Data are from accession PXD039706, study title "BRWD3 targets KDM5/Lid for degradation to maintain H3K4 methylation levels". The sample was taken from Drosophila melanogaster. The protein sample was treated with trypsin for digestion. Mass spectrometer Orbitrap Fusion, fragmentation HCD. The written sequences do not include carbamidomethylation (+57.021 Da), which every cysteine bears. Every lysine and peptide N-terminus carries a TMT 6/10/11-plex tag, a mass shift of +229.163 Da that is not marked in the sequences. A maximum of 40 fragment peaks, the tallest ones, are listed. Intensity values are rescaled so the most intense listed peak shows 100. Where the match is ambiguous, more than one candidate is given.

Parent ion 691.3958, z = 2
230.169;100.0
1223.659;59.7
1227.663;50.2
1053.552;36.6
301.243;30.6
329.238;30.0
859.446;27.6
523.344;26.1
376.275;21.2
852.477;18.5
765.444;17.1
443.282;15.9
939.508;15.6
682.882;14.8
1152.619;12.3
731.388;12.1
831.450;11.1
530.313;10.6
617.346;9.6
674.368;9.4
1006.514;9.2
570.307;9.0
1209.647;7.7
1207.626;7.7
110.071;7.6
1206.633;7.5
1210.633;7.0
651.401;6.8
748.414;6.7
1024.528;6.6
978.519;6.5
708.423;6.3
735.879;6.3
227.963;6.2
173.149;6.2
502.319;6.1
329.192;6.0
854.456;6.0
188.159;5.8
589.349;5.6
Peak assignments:
- y1, 376.275
- y2, 523.344
- y3, 651.401
- y4, 708.423
- y5, 765.444
- y6, 852.477
- y7, 939.508
- y8, 1053.552
- b1, 329.238
- b2, 443.282
- b3, 530.313
- b4, 617.346
- b5, 674.368
- b6, 731.388
- b7, 859.446
- b8, 1006.514
- y5-NH3, 748.414
- a1, 301.243
- a3, 502.319
- a4, 589.349
- a7, 831.450
- a8, 978.519
- precursor-NH3²⁺, 682.882
- tag ion, 230.169
Candidate: VNSSGGQFK
Assignment confidence: secure, 99%
Modifications: only the fixed ones; Calculated monoisotopic mass: 1380.7767 Da; Mass error: +0.2 ppm; Intensity explained: 68%; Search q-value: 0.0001; Source protein: Muscle-specific protein 20 (Mp20, P14318); Protein positions: 66-74; Taxon: Drosophila melanogaster; Neutral mass: 1380.777 Da